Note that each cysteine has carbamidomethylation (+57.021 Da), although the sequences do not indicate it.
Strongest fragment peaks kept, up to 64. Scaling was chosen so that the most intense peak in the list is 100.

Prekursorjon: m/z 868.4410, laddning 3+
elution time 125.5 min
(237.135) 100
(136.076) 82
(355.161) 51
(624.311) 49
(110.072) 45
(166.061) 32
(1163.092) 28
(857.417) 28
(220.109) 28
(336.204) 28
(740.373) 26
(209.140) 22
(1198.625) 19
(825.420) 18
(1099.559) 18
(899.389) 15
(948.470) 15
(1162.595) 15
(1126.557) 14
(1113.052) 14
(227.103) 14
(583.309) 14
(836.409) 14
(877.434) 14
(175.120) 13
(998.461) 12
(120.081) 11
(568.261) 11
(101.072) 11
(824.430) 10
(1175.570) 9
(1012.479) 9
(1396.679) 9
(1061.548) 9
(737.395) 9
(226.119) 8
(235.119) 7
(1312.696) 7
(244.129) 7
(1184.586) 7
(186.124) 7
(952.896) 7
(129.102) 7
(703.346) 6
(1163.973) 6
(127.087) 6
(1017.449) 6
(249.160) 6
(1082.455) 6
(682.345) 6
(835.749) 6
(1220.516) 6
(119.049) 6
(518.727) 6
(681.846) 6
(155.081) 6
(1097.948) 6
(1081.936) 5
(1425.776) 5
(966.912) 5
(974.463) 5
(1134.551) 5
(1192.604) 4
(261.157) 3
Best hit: VHVGDEDFVHLRVFQ[Deamidated]SLPHENK [35%] or VHVGDEDFVHLR[Deamidated]VFQSLPHENK [35%] or VHVGDEDFVHLRVFQSLPHENK with an M+1 precursor [15%]
From protein: Cystatin-B (CSTB, P04080)
Location: 57-78
Organism: Homo sapiens
Measured neutral mass: 2602.301 Da
Assigned peaks for the leading candidate: 261.157 is y(2); 624.311 is y(5); 737.395 is y(6); 824.430 is y(7); 1134.551 is y(19)++; 237.135 is b(2); 336.204 is b(3); 899.389 is b(8); 998.461 is b(9); 568.261 is b(10)++; 129.102 is y(1)-H2O; 244.129 is y(2)-NH3; 1175.570 is y(20)-NH3++; 209.140 is a(2); 110.072 is imm H; 120.081 is imm F

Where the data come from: The sample was prepared from Homo sapiens. Sample details: material: stimulated saliva; extract: LysC and trypsin digest; method: nano-LC C18 reversed phase, Q Exactive HF, top12 DDA HCD. Proteolysis was carried out with trypsin. Ion dissociation was performed by HCD.